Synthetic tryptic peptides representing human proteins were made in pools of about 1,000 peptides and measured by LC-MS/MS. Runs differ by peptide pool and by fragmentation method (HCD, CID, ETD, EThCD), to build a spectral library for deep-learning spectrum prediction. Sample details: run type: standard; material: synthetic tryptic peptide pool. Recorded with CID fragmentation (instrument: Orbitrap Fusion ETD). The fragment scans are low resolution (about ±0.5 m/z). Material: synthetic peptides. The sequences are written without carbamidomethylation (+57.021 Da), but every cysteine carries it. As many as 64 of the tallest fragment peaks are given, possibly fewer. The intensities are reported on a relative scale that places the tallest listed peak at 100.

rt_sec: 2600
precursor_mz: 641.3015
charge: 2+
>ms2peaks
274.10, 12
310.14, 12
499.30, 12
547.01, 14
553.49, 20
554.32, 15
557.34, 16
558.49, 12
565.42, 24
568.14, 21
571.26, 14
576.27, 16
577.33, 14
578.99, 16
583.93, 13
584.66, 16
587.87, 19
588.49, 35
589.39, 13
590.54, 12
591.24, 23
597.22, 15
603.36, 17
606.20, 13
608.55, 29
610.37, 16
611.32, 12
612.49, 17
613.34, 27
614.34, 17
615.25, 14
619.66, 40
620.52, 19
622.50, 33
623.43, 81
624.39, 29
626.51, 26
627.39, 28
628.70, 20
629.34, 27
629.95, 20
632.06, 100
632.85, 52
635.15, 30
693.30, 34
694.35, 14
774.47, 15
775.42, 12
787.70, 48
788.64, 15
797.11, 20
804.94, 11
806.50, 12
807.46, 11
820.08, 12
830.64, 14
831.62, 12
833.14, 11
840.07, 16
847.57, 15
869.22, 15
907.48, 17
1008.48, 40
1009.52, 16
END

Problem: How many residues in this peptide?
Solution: 11 residues.

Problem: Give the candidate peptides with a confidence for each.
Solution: CLTTIGHFGFE
Certainty: 0.98

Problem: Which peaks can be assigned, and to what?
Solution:
* 632.06 = precursor-H2O²⁺
* 1008.48 = y9
* 693.30 = y6
* 907.48 = y8
* 1009.52 = y9 isotope
* 571.26 = b5-H2O
* 694.35 = y6 isotope
* 806.50 = y7
* 499.30 = y4
* 274.10 = b2

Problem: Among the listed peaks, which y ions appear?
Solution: y4, y6, y7, y8 and y9.

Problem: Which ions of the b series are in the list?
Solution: b2.

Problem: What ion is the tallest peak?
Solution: m/z 632.06 is assigned as precursor-H2O²⁺, that is, the whole peptide after loss of water.

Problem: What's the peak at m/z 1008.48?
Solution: m/z 1008.48 is identified as y9, representing the last 9 residues (TTIGHFGFE), charge 1+.